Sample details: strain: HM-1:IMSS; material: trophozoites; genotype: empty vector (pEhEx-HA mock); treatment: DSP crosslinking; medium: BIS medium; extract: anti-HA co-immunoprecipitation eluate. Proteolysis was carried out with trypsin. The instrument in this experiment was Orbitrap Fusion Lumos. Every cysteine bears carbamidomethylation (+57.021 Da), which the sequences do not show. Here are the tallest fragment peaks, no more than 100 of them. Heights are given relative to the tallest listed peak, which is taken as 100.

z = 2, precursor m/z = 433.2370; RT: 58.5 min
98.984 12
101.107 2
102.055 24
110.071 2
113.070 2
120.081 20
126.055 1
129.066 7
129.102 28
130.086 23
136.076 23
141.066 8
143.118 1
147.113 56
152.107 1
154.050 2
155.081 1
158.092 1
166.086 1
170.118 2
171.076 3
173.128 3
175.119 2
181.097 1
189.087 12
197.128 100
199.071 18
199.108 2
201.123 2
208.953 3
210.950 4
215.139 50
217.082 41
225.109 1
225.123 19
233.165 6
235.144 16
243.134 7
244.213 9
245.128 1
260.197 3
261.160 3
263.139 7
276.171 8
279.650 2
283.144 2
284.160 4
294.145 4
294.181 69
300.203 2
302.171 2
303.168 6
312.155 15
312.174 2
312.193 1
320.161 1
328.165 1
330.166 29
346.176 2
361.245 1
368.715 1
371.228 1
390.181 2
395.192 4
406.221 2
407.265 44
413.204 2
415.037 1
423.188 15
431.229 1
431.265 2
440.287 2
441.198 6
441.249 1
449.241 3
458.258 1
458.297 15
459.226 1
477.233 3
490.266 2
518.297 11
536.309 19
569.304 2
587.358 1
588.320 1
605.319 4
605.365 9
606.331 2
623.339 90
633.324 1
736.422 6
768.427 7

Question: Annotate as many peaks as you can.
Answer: 147.113 = y1 +K, 294.181 = y2 +F, 407.265 = y3 +L, 536.309 = y4 +E, 623.339 = y5 +S, 312.174 = y5++, 736.422 = y6 +L, 368.715 = y6++, 243.134 = b2 +EL, 330.166 = b3 +S, 129.102 = y1-H2O, 130.086 = y1-NH3, 276.171 = y2-H2O, 518.297 = y4-H2O, 303.168 = y5-H2O++, 225.123 = b2-H2O, 312.155 = b3-H2O, 441.198 = b4-H2O, 102.055 = a1, 215.139 = a2, 302.171 = a3, 173.128 = internal-LS-CO, 189.087 = internal-SE-CO, 199.071 = internal-SE-H2O, 201.123 = internal-LS, 217.082 = internal-SE, 233.165 = internal-LF-CO, 261.160 = internal-LF, 477.233 = internal-SELF, 101.107 = immonium K, 120.081 = immonium F

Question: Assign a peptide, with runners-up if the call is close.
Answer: ELSELFK (very high, 99%)

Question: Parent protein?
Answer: Pyrophosphate--fructose 6-phosphate 1-phosphotransferase (EHI_000730, C4LZC2), residues 43 to 49.